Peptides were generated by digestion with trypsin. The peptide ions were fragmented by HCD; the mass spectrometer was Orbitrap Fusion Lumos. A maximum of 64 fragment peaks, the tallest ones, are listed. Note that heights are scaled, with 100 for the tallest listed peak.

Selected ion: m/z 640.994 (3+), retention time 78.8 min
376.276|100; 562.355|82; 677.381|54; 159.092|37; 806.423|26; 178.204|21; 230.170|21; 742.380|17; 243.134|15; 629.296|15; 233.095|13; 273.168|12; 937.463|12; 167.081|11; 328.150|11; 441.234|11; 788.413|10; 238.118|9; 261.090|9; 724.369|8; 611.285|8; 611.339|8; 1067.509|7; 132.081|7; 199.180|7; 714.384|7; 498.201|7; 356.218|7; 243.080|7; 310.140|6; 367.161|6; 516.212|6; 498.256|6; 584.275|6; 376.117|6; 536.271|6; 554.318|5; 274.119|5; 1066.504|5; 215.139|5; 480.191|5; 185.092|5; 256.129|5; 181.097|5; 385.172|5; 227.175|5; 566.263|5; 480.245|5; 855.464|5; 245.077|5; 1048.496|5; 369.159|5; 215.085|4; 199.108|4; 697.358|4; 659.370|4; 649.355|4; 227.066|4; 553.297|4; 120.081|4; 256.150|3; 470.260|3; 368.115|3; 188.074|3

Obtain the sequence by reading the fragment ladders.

A neutral mass of 1919.960 Da follows from the precursor at m/z 640.994 with charge 3+.

Starting from water plus a proton (19.018), the y series reads from the C-terminus:
y1 376.276: +357.258 = K(+229.16)
y2 562.355: +186.079 = W
y3 677.381: +115.026 = D
y4 806.423: +129.042 = E
y5 937.463: +131.040 = M
y6 1066.504: +129.041 = E
Going from the last y ion to the whole peptide (MH+): 854.46 = a stretch that the mass alone does not identify

b series, N-terminal end first, starting from the mass of a proton (1.007):
b? 516.212: +515.205 = a stretch that the mass alone does not identify
b? 629.296: +113.084 = L/I
b? 742.380: +113.084 = L/I
b? 855.464: +113.084 = L/I

Reading, N- to C-terminus: <gap 515.205>LLLEMEDWK[TMT6plex] (unresolved stretches are given as masses). L is written for L/I.

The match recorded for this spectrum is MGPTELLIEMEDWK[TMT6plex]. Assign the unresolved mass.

515.205 Da is MGPTE, whose residues add up to 515.205.
Peptide mass: 1919.958 Da (calculated).

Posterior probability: 0.99
What each peak is: 376.276: y1 +K[TMT6plex]; 562.355: y2 +W; 677.381: y3 +D; 806.423: y4 +E; 937.463: y5 +M; 1066.504: y6 +E; 516.212: b5; 629.296: b6 +L; 742.380: b7 +L; 855.464: b8 +I; 273.168: y2-17^2+; 659.370: y3-18; 788.413: y4-18; 1048.496: y6-18; 369.159: b4-18; 498.201: b5-18; 611.285: b6-18; 724.369: b7-18; 714.384: a7; 181.097: int PT-18; 199.108: int PT; 199.180: int LL-28; 215.139: int EL-28; 227.066: int ED-18; 227.175: int LL; 233.095: int EM-28; 238.118: int GPT-18; 243.080: int EM-18; 243.134: int EL; 245.077: int ED; 256.129: int GPT; 261.090: int EM; 310.140: int PTE-18; 328.150: int PTE; 356.218: int ELL; 376.117: int MED; 385.172: int GPTE; 441.234: int PTEL; 554.318: int PTELL; 159.092: imm(W); 230.170: tag ion